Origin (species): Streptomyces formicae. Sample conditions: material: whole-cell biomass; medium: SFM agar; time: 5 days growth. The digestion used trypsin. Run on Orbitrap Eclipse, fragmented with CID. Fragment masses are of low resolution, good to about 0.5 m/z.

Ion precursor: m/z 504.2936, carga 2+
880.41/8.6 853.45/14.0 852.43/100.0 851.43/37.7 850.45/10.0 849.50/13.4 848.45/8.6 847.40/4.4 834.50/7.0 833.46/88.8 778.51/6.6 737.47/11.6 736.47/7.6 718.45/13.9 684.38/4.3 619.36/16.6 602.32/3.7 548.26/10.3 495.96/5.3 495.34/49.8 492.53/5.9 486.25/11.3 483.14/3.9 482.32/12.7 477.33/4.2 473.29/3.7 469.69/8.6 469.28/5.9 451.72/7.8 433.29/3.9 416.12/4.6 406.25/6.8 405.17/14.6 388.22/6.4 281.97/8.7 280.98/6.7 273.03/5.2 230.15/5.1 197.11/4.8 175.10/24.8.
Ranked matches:
1) [TMTpro]-TAAAVDR, firm, 99%
Modifications: a TMTpro tag on the N-terminus | Monoisotopic mass: 1006.5732 Da | Matched intensity: 40% | Cleavages seen: 6 of 6 | Residues the ladder does not order: none
What each peak is: y1 (175.10) | y2-NH3 (273.03) | b1 (406.25) | b2 (477.33) | parent-H2O 2+ (495.34) | b3 (548.26) | y6 (602.32) | b4 (619.36) | b5 (718.45) | b6 (833.46) | b6 13C (834.50)